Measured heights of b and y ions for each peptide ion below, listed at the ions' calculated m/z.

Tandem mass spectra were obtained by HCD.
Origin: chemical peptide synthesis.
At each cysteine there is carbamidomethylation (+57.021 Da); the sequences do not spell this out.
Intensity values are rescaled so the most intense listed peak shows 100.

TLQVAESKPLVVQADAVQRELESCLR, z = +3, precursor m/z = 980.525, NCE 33
1042.052 (100) <y18 2+> / 343.198 (62) <b3> / 680.854 (40) <y11 2+> / 215.139 (36) <b2> / 175.119 (34) <y1> /
1149.615 (32) <y20 2+> / 1249.655 (32) <y22 2+> / 535.266 (21) <y4> / 442.266 (17) <b4> / 1214.137 (13) <y21 2+> /
1106.099 (11) <y19 2+> / 1299.189 (11) <y23 2+> / 887.449 (9) <y15 2+> / 936.983 (9) <y16 2+> / 1360.700 (9) <y11> /
777.392 (8) <y6> / 837.915 (8) <y14 2+> / 513.303 (6) <b5> / 906.435 (4) <y7> / 993.525 (4) <y17 2+> /
1138.634 (4) <b21 2+> / 1363.219 (4) <y24 2+>

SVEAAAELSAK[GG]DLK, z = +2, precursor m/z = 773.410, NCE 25
1088.595 (100) <y9> / 775.431 (82) <y6> / 1017.557 (72) <y8> / 888.515 (62) <y7> / 1159.632 (54) <y10> /
680.359 (46) <y12 2+> / 387.187 (39) <b4> / 316.150 (35) <b3> / 187.108 (32) <b2> / 1230.669 (31) <y11> /
688.399 (30) <y5> / 458.225 (29) <b5> / 658.304 (25) <b7> / 529.262 (19) <b6> / 615.838 (17) <y11 2+> /
617.362 (17) <y4> / 1359.711 (17) <y12> / 260.197 (15) <y2> / 375.224 (15) <y3> / 771.388 (14) <b8> /
147.113 (10) <y1> / 1286.622 (8) <b12> / 858.420 (7) <b9> / 1171.595 (7) <b11> / 580.320 (4) <y10 2+> /
1399.706 (4) <b13> / 544.801 (2) <y9 2+> / 700.357 (2) <b13 2+> / 729.894 (2) <y13 2+> / 509.282 (1) <y8 2+> /
929.457 (1) <b10>

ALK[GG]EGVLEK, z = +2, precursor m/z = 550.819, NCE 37
674.372 (100) <y6> / 545.329 (75) <y5> / 916.510 (75) <y7> / 147.113 (49) <y1> / 389.239 (48) <y3> /
276.155 (42) <y2> / 427.266 (40) <b3> / 185.128 (21) <b2> / 458.759 (15) <y7 2+> / 515.301 (12) <y8 2+> /
488.308 (10) <y4> / 712.399 (7) <b6> / 1029.594 (4) <y8> / 556.309 (3) <b4> / 825.483 (2) <b7>

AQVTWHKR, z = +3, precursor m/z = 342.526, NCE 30
440.273 (100) <y3> / 364.204 (63) <y5 2+> / 626.352 (60) <y4> / 727.400 (54) <y5> / 175.119 (43) <y1> /
303.214 (43) <y2> / 313.680 (40) <y4 2+> / 220.640 (26) <y3 2+> / 200.103 (23) <b2> / 413.738 (23) <y6 2+> /
826.468 (1) <y6>

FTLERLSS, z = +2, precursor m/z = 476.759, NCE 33
704.394 (100) <y6> / 805.441 (52) <y7> / 591.310 (33) <y5> / 249.123 (14) <b2> / 462.267 (10) <y4> /
647.351 (5) <b5> / 106.050 (3) <y1> / 193.082 (3) <y2> / 352.701 (2) <y6 2+> / 760.435 (2) <b6> /
847.467 (1) <b7>

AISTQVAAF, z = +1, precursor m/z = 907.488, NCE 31
501.267 (100) <b5> / 185.128 (91) <b2> / 600.335 (88) <b6> / 272.160 (70) <b3> / 671.372 (38) <b7> /
373.208 (30) <b4> / 237.123 (26) <y2> / 742.409 (15) <b8> / 166.086 (14) <y1> / 535.287 (12) <y5> /
308.160 (11) <y3> / 407.229 (8) <y4>

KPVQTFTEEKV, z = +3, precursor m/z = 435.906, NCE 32
554.330 (100) <b5> / 605.314 (90) <y5> / 246.181 (61) <y2> / 375.224 (43) <y3> / 325.223 (33) <b3> /
453.282 (33) <b4> / 504.266 (33) <y4> / 226.155 (20) <b2> / 701.398 (13) <b6> / 303.161 (10) <y5 2+> /
752.383 (10) <y6> / 118.086 (6) <y1> / 227.145 (6) <b4 2+> / 277.668 (5) <b5 2+> / 594.817 (4) <b10 2+> /
401.727 (3) <b7 2+> / 530.769 (3) <b9 2+> / 376.695 (1) <y6 2+> / 802.446 (1) <b7> / 853.430 (1) <y7>

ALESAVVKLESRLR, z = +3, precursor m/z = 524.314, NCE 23
693.907 (100) <y12 2+> / 629.385 (39) <y11 2+> / 185.128 (28) <b2> / 550.351 (12) <y9 2+> / 585.870 (10) <y10 2+> /
266.172 (6) <y4 2+> / 500.817 (6) <y8 2+> / 314.171 (5) <b3> / 750.449 (4) <y13 2+> / 451.283 (2) <y7 2+> /
401.203 (1) <b4>